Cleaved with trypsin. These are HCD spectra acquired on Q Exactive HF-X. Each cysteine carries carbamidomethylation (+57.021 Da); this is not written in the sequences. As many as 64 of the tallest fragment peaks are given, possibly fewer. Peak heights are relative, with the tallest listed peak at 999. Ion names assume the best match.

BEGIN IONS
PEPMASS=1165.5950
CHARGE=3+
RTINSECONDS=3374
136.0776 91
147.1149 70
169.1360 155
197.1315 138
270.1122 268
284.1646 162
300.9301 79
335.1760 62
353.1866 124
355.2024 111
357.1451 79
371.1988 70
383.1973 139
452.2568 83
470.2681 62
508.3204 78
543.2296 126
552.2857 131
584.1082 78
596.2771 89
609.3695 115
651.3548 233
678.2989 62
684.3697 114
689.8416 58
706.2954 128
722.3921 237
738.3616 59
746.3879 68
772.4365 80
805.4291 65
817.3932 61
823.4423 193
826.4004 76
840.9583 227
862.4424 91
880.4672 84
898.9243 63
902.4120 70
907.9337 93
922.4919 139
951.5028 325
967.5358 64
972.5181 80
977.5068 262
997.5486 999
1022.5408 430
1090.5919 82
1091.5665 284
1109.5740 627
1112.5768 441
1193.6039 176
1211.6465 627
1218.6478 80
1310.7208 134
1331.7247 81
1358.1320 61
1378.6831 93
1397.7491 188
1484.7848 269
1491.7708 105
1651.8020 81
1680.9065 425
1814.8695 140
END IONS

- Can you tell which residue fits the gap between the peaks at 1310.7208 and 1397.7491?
  The spacing comes out at 87.0283. That corresponds to serine (S), residue mass 87.0320.

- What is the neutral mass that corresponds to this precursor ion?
  That works out to 3493.763 Da: (m/z − 1.00728) × 3.

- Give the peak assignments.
  y1 +K 147.1149, y4 +TFI 508.3204, y5 +T 609.3695, y6 +Y 772.4365, y8 +PQ 997.5486, y9 +D 1112.5768, y10 +V 1211.6465, y11 +V 1310.7208, y12 +S 1397.7491, y13 +S 1484.7848, y15 +PV 1680.9065, y15++ 840.9583, y16++ +Y 922.4919, y21++ 1193.6039, b5 552.2857, b6 +V 651.3548, b7 +A 722.3921, b8 +T 823.4423, b9 +G 880.4672, b10 +A 951.5028, b11 +A 1022.5408, b12 +S 1109.5740, b15 +PGD 1378.6831, b15++ 689.8416, b16 +I 1491.7708, b16++ 746.3879, b17 +C 1651.8020, b17++ 826.4004, b18 +Y 1814.8695, b18++ 907.9337, b8-H2O 805.4291, b12-H2O 1091.5665, b17-H2O++ 817.3932, b18-H2O++ 898.9243, PV-CO internal 169.1360, PV internal 197.1315, PGD internal 270.1122, PVS internal 284.1646, SPGD internal 357.1451, PVSS internal 371.1988, PGDI internal 383.1973, PVSSV internal 470.2681, PGDIC internal 543.2296, PGDICY internal 706.2954, PQYTTF internal 738.3616, imm Y 136.0776

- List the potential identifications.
  TALHEVATGAASPGDICYPVSSVVDPQYTTFIK (almost certain)